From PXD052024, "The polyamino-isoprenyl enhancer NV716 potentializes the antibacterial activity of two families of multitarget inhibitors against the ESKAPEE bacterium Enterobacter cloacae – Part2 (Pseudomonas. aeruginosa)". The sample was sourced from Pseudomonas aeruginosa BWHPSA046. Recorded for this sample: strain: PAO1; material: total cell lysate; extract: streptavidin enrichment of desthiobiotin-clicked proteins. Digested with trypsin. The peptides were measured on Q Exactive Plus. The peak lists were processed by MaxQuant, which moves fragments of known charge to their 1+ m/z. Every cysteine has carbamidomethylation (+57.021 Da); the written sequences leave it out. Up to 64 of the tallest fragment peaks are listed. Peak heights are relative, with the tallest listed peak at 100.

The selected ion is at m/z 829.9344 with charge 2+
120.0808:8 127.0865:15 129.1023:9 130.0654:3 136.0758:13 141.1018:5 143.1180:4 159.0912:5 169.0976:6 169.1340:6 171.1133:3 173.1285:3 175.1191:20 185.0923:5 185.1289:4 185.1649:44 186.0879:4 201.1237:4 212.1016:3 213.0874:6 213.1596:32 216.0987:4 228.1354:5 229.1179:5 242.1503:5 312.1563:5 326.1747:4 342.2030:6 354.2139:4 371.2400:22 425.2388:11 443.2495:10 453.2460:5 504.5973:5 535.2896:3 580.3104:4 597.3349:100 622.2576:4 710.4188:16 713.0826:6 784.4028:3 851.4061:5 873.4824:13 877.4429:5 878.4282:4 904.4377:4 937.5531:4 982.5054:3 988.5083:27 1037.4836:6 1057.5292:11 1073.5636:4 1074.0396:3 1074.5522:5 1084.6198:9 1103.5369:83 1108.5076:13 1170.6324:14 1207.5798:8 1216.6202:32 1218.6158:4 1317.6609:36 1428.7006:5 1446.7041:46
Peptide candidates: {"LVETLDS[Formyl]YIPEPVR": "90%"}
Chemical formula: C75H119N17O25
Monoisotopic mass: 1657.8563 Da
Precursor error: -1.2 ppm
Explained intensity: 69%
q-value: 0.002
Protein's organism: Pseudomonas aeruginosa
Precursor neutral mass: 1657.854 Da
Order taken from the database: L1-V2, P10-E11, P12-V13
Ions assigned: 136.0758 (immonium Y); 175.1191 (y1+); 185.1649 (a2+); 201.1237 (int VE-CO); 213.1596 (b2+); 229.1179 (int VE); 342.2030 (b3+); 354.2139 (y3-NH3+); 371.2400 (y3+); 425.2388 (b4-H2O+); 443.2495 (b4+); 580.3104 (y5-NH3+); 597.3349 (y5+); 710.4188 (y6+); 873.4824 (y7+); 988.5083 (y8+); 1103.5369 (y9+); 1216.6202 (y10+); 1317.6609 (y11+); 1428.7006 (y12-H2O+); 1446.7041 (y12+)